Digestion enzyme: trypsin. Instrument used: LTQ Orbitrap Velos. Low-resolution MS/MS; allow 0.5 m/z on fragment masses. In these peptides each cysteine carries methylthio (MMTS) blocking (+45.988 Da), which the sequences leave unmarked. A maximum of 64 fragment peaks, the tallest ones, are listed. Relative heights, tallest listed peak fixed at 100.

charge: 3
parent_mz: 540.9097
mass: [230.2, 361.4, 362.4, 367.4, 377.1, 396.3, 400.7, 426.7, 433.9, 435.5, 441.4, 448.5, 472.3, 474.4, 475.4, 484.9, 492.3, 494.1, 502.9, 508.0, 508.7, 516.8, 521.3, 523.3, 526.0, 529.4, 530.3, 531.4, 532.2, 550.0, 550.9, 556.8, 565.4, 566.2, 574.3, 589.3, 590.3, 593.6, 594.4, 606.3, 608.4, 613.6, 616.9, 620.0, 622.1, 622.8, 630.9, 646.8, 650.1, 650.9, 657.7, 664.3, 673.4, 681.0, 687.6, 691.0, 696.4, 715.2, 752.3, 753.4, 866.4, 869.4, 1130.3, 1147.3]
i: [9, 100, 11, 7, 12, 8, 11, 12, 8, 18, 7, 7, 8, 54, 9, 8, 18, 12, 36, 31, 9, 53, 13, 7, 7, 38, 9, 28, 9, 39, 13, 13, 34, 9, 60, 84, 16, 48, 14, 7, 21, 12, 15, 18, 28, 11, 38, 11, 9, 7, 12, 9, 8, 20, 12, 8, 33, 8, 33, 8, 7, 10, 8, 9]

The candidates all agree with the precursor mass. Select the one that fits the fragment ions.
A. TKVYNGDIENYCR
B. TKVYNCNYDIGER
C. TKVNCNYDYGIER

Option: B; peptide: TKVYNCNYDIGER. How many b and y ions match? 7 for A, 20 for B and 12 for C.

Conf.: confident
Annotation:
  361.4 y3
  474.4 y4
  589.3 y5
  752.3 y6
  377.1 y6++
  866.4 y7
  433.9 y7++
  565.4 y9++
  646.8 y10++
  696.4 y11++
  230.2 b2
  492.3 b4
  606.3 b5
  869.4 b7
  435.5 b7++
  516.8 b8++
  1147.3 b9
  574.3 b9++
  630.9 b10++
  508.0 y8++ or b8-H2O++
  362.4 y3 13C
  590.3 y5 13C
  753.4 y6 13C